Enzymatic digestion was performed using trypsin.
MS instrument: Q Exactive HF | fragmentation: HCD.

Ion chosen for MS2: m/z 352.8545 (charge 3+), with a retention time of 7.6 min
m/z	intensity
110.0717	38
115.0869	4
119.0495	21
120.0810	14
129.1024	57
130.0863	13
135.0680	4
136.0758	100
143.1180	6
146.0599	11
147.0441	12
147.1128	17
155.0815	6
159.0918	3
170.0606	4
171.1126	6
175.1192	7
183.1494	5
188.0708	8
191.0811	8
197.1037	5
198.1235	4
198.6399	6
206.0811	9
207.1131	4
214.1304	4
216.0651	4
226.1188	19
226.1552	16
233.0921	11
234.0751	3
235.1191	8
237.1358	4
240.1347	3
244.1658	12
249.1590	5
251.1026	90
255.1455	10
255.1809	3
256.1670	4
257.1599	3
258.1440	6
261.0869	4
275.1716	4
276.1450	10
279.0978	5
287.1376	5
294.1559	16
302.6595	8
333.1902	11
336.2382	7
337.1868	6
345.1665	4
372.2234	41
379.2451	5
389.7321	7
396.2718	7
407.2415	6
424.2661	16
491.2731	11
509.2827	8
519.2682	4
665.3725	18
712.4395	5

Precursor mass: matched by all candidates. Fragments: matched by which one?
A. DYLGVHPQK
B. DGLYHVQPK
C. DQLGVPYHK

The answer is A. b and y ions with a match: 9 for A, 3 for B and 2 for C.

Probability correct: 0.99
Ions assigned:
147.1128,y1 +K
275.1716,y2 +Q
372.2234,y3 +P
509.2827,y4 +H
255.1455,y4++
665.3725,y6 +GV
333.1902,y6++
389.7321,y7++ +L
279.0978,b2 +DY
129.1024,y1-H2O
130.0863,y1-NH3
257.1599,y2-H2O
258.1440,y2-NH3
491.2731,y4-H2O
261.0869,b2-H2O
251.1026,a2
143.1180,int(LG-CO)
171.1126,int(LG)
198.1235,int(PQ-CO)
226.1188,int(PQ)
235.1191,int(HP)
237.1358,int(VH)
294.1559,int(GVH)
407.2415,int(LGVH)
110.0717,imm(H)
136.0758,imm(Y)